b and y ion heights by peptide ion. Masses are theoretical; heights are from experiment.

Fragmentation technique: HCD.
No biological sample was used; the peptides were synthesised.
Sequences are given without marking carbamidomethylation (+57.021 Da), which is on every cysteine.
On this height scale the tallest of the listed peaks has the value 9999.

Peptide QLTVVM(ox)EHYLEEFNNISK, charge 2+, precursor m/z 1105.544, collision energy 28
147.11 / 1040 y(1);
234.14 / 9833 y(2);
242.15 / 4751 b(2);
343.20 / 3447 b(3);
347.23 / 4516 y(3);
442.27 / 3249 b(4);
461.27 / 4221 y(4);
541.33 / 2436 b(5);
575.31 / 4567 y(5);
688.37 / 1348 b(6);
722.38 / 6152 y(6);
744.86 / 1004 b(12)(2+);
817.41 / 1005 b(7);
835.38 / 2306 y(13)(2+);
851.43 / 5815 y(7);
875.41 / 1196 b(14)(2+);
884.91 / 5073 y(14)(2+);
932.43 / 3903 b(15)(2+);
934.45 / 3293 y(15)(2+);
954.47 / 3176 b(8);
980.47 / 9999 y(8);
984.97 / 7646 y(16)(2+);
1032.49 / 975 b(17)(2+);
1093.55 / 6508 y(9);
1117.53 / 1401 b(9);
1230.62 / 1074 b(10);
1256.62 / 6786 y(10);
1359.66 / 1109 b(11);
1393.67 / 5478 y(11);
1522.72 / 2490 y(12);
1669.75 / 1446 y(13)

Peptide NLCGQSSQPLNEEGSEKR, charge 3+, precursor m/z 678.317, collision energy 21
175.12 / 160 y(1);
228.13 / 2627 b(2);
303.21 / 120 y(2);
388.16 / 1160 b(3);
445.19 / 160 b(4);
573.24 / 386 b(5);
579.79 / 940 y(10)(2+);
643.82 / 202 y(11)(2+);
660.28 / 442 b(6);
687.34 / 835 y(12)(2+);
730.85 / 2023 y(13)(2+);
794.88 / 638 y(14)(2+);
823.39 / 5258 y(15)(2+);
875.37 / 256 b(8);
903.41 / 9999 y(16)(2+);
948.44 / 128 y(8);
1158.57 / 169 y(10)

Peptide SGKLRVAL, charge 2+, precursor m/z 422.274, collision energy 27
132.10 / 1498 y(1);
145.06 / 863 b(2);
203.14 / 1152 y(2);
271.67 / 856 b(5)(2+);
273.16 / 834 b(3);
302.21 / 190 y(3);
321.21 / 1210 b(6)(2+);
350.25 / 4936 y(6)(2+);
356.73 / 6786 b(7)(2+);
378.76 / 4792 y(7)(2+);
386.24 / 890 b(4);
458.31 / 2925 y(4);
542.34 / 925 b(5);
571.39 / 9999 y(5);
641.41 / 1057 b(6);
699.49 / 1805 y(6);
712.45 / 1959 b(7);
756.51 / 493 y(7)

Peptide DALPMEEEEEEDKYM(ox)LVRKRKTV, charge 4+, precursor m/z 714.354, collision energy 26
187.07 / 1328 b(2);
211.15 / 46 y(5)(3+);
300.16 / 820 b(3);
604.33 / 55 y(14)(3+);
655.39 / 82 y(10)(2+);
690.36 / 59 y(16)(3+);
719.44 / 191 y(11)(2+);
733.38 / 125 y(17)(3+);
776.39 / 429 y(18)(3+);
820.07 / 829 y(19)(3+);
841.47 / 67 y(13)(2+);
852.42 / 9999 y(20)(3+);
890.12 / 467 y(21)(3+);
906.00 / 71 y(14)(2+);
970.52 / 151 y(15)(2+);
1035.04 / 87 y(16)(2+);
1099.56 / 143 y(17)(2+);
1164.08 / 165 y(18)(2+)

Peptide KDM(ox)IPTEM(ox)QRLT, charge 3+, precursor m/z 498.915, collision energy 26
120.07 / 2494 y(1);
233.15 / 264 y(2);
244.13 / 329 b(2);
259.16 / 197 y(4)(2+);
301.15 / 476 b(5)(2+);
332.68 / 1872 y(5)(2+);
351.68 / 878 b(6)(2+);
389.25 / 1734 y(3);
391.16 / 869 b(3);
397.20 / 694 y(6)(2+);
416.20 / 579 b(7)(2+);
447.72 / 201 y(7)(2+);
496.25 / 4746 y(8)(2+);
504.25 / 9999 b(4);
517.31 / 4624 y(4);
552.79 / 251 y(9)(2+);
601.30 / 475 b(5);
631.80 / 1924 b(10)(2+);
664.34 / 6220 y(5);
688.34 / 2005 b(11)(2+);
702.35 / 1944 b(6);
793.39 / 2854 y(6);
831.39 / 1689 b(7);
894.43 / 884 y(7)

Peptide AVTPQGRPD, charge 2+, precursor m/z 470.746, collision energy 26
171.11 / 3281 b(2);
231.10 / 289 y(2);
272.16 / 2027 b(3);
286.64 / 189 y(5)(2+);
335.17 / 9999 y(6)(2+);
385.69 / 6215 y(7)(2+);
444.22 / 914 y(4);
554.29 / 210 b(6);
572.28 / 953 y(5);
669.33 / 9145 y(6);
710.39 / 246 b(7);
770.38 / 2990 y(7)

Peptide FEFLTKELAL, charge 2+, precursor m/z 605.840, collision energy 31
132.10 / 3181 y(1);
203.14 / 1714 y(2);
277.12 / 9999 b(2);
424.19 / 2235 b(3);
573.36 / 1482 y(5);
674.41 / 4182 y(6);
787.49 / 2649 y(7);
895.46 / 1377 b(7);
934.56 / 3542 y(8);
1008.54 / 1442 b(8)

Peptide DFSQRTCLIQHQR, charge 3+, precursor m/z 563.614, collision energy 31
175.12 / 1736 y(1);
220.62 / 368 y(3)(2+);
263.10 / 961 b(2);
303.18 / 1025 y(2);
341.19 / 491 y(5)(2+);
440.24 / 2224 y(3);
448.19 / 321 b(7)(2+);
504.73 / 332 b(8)(2+);
528.27 / 253 y(8)(2+);
568.30 / 4218 y(4);
606.32 / 551 y(9)(2+);
670.35 / 1126 y(10)(2+);
681.38 / 1704 y(5);
713.87 / 9999 y(11)(2+);
735.34 / 210 b(6);
757.86 / 248 b(12)(2+);
787.40 / 497 y(12)(2+);
794.46 / 381 y(6);
895.37 / 1105 b(7);
1008.46 / 1385 b(8);
1055.54 / 188 y(8);
1121.54 / 595 b(9);
1249.60 / 286 b(10)